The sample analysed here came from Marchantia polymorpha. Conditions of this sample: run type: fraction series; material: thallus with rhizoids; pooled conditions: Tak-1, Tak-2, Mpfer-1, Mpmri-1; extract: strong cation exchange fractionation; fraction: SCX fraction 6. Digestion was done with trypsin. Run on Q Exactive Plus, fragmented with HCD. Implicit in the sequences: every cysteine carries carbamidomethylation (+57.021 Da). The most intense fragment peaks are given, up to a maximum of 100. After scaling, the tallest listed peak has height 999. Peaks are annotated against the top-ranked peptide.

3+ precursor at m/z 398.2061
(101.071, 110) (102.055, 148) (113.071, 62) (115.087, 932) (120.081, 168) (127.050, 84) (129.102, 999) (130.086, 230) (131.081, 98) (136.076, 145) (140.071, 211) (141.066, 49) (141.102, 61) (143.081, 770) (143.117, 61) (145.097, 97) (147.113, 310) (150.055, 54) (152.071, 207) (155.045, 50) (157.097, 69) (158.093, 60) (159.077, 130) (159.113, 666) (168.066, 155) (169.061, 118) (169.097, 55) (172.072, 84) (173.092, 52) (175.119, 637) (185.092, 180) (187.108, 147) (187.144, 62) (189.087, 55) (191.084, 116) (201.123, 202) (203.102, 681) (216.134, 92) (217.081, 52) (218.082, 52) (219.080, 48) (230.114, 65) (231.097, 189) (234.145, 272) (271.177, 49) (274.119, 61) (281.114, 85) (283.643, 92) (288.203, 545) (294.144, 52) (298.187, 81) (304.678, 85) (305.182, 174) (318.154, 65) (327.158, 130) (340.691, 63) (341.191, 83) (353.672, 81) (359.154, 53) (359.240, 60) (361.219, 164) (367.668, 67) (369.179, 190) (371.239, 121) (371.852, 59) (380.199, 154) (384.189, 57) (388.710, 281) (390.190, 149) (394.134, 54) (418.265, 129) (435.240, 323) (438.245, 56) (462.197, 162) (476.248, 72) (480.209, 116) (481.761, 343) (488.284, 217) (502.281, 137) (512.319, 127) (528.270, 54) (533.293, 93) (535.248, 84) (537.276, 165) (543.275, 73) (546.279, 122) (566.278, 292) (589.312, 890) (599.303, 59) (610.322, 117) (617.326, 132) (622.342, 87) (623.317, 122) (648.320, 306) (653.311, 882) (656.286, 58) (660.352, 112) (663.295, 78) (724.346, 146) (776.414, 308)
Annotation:
imm(E): 102.055
y1-H2O+: 129.102
y1-NH3+: 130.086
y1+: 147.113
y4-NH3++: 201.123
a2+: 203.102
y2-H2O+: 216.134
b2+: 231.097
y2+: 234.145
y3+: 305.182
int(KDD): 359.154
y7-NH3++: 380.199
y7++: 388.710
y4+: 418.265
y8++: 438.245
y9++: 481.761
b5-NH3+: 528.270
y5+: 533.293
y10-H2O++: 537.276
y10++: 546.279
y6+: 648.320
y7+: 776.414
ID: TESVKDDLASK (very high, 99%)
Mods: none | Molecular formula: C49H85N13O21 | Calculated mass: 1191.5983 Da | Mass error: -1.5 ppm | Matched intensity: 30% | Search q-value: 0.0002 | Taxon: Marchantia polymorpha | Neutral mass: 1191.596 Da | Residues whose order the peaks leave open: none
Looks chimeric with: AASMM[Oxidation]LR, charge 2, m/z 398.20; its peaks: b2+ 143.081, y1+ 175.119, b3+ 230.114, y2+ 288.203, y3+ 435.240, y4+ 566.278, y5+ 653.311, y6+ 724.346